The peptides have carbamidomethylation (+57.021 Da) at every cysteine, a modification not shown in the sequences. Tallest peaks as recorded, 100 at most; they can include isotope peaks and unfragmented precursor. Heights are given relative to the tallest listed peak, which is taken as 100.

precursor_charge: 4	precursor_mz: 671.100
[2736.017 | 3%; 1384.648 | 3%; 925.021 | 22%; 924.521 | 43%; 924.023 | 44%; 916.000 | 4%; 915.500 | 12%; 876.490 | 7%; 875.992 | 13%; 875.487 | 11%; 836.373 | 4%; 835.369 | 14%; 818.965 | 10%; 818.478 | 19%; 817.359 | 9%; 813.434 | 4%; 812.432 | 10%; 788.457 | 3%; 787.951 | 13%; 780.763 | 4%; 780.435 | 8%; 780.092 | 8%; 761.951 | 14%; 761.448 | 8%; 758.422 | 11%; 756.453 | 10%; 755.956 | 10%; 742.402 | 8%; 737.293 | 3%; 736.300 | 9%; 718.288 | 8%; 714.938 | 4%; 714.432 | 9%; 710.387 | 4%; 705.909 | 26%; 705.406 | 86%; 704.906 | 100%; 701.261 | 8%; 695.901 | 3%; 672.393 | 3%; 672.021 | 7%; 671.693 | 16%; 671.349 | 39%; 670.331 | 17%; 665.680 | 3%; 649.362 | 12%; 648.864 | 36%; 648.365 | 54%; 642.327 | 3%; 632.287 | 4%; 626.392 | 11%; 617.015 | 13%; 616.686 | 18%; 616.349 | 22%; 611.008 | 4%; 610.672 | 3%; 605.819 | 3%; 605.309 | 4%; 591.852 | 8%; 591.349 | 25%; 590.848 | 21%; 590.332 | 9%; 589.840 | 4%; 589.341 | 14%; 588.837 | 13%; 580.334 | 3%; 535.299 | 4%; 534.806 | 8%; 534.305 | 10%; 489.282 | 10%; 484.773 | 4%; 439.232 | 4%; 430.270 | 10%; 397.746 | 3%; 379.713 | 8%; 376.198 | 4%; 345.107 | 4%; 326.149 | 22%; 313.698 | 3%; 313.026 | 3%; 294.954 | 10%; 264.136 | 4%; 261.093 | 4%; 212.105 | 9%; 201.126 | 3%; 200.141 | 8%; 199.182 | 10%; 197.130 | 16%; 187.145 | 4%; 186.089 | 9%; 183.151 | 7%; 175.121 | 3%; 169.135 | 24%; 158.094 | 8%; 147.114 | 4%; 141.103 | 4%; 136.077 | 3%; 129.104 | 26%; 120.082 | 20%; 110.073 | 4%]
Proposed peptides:
- NASGDSGFVPNNILDIVRPPESGLGR, probability 0.99
Mods: none | Chemical formula: C115H185N35O39 | Calculated monoisotopic mass: 2680.3569 Da | Matched intensity: 67% | Backbone bonds with an ion: 14 of 25 | Protein match: Epidermal growth factor receptor kinase substrate 8 (EPS8, Q12929) | Measured neutral mass: 2680.371 Da
Ions assigned:
175.121  y1
489.282  y5
812.432  y8
484.773  y9(2+)
534.305  y10(2+)
590.848  y11(2+)
648.365  y12(2+)
704.906  y13(2+)
761.448  y14(2+)
818.478  y15(2+)
875.487  y16(2+)
924.023  y17(2+)
616.349  y17(3+)
186.089  b2
736.300  b8
835.369  b9
695.901  y13-H2O(2+)
915.500  y17-NH3(2+)
718.288  b8-H2O
817.359  b9-H2O
158.094  a2
169.135  int(VP-CO)
197.130  int(VP)
212.105  int(PN)
326.149  int(PNN)
439.232  int(PNNI)
120.082  Imm-F
534.806  y10(2+)+i
591.349  y11(2+)+i
591.852  y11(2+)+2i
616.686  y17(3+)+i
617.015  y17(3+)+2i
648.864  y12(2+)+i
649.362  y12(2+)+2i
705.406  y13(2+)+i
705.909  y13(2+)+2i
761.951  y14(2+)+i
813.434  y8+i
836.373  b9+i
875.992  y16(2+)+i
876.490  y16(2+)+2i
916.000  y17-NH3(2+)+i
924.521  y17(2+)+i
925.021  y17(2+)+2i

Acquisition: Biological source: Homo sapiens. The digest was prepared with trypsin. For these spectra the fragmentation method was HCD.